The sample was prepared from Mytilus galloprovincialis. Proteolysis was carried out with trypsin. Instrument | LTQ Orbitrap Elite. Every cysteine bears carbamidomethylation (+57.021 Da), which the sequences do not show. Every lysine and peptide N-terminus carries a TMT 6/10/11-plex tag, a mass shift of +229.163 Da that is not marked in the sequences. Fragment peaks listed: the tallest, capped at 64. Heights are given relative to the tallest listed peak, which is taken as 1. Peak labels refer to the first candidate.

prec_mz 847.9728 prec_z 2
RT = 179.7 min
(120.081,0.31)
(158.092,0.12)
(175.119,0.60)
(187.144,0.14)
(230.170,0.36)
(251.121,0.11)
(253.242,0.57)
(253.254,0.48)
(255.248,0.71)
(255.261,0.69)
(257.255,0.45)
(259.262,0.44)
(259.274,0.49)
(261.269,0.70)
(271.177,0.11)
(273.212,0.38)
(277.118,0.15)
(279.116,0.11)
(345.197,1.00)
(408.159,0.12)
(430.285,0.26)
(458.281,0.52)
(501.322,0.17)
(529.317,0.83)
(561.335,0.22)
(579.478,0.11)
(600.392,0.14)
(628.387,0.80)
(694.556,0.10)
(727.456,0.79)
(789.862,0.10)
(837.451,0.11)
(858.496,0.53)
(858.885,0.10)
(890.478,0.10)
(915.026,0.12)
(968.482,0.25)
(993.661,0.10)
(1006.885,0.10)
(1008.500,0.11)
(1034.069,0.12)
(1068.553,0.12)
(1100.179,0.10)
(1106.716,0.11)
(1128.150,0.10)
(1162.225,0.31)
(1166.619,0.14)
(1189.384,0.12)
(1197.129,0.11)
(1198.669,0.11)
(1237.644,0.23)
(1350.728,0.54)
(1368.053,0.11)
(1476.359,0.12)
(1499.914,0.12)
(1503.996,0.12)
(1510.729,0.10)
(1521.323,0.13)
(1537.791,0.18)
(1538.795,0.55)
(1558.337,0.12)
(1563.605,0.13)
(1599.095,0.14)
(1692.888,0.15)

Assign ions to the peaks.
b1 at 345.20; b3 at 529.32; b4 at 628.39; b5 at 727.46; y1 at 175.12; b6 at 858.50; b2 at 458.28; intact tag at 230.17; F immonium at 120.08; a2 at 430.29; y8 at 968.48; y5 at 561.34; a3 at 501.32; int(FE) at 277.12; a4 at 600.39; y10 at 1166.62; int(MFE) at 408.16; y1-NH3 at 158.09; y2-NH3 at 271.18; y7 at 837.45; int(MF-CO) at 251.12; int(MF) at 279.12

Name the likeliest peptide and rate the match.
DLAVVMFETATLR 99%

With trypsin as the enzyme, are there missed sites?
Zero missed sites.